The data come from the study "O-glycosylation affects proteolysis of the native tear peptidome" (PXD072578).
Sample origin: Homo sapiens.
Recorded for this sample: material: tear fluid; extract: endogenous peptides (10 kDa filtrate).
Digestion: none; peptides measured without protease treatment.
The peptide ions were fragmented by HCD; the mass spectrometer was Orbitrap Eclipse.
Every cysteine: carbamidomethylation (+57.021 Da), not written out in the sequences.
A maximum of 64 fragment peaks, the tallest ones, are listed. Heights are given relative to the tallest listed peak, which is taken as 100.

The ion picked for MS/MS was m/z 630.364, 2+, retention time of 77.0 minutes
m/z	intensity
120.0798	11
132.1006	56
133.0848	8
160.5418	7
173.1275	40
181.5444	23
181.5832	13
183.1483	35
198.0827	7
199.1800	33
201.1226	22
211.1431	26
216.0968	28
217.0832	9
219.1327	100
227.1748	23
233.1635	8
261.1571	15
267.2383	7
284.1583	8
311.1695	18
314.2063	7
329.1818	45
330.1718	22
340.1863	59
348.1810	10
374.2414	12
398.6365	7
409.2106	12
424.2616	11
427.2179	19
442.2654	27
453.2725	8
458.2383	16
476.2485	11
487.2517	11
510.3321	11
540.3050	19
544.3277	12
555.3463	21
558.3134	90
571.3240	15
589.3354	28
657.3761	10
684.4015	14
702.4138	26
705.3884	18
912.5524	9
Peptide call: ILSQLFPLESI (high)
Modified residues: none
Intensity explained: 77%
Cleavages seen: 8 of 10
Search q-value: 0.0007
Protein: Opiorphin prepropeptide (OPRPN, Q99935)
Fragment ions: immonium F (120.0798); y1 (132.1006); PL-CO internal (183.1483); a2 (199.1800); y2-H2O (201.1226); PL internal (211.1431); SQ internal (216.0968); ES internal (217.0832); y2 (219.1327); b2 (227.1748); LF-CO internal (233.1635); LF internal (261.1571); LSQ-H2O internal (311.1695); b3 (314.2063); LSQ internal (329.1818); y3-H2O (330.1718); PLE internal (340.1863); y3 (348.1810); b4-H2O (424.2616); PLES internal (427.2179); b4 (442.2654); SQLF internal (476.2485); FPLE internal (487.2517); y5-H2O (540.3050); b5 (555.3463); y5 (558.3134); b6-H2O (684.4015); b6 (702.4138); y6 (705.3884); b8 (912.5524)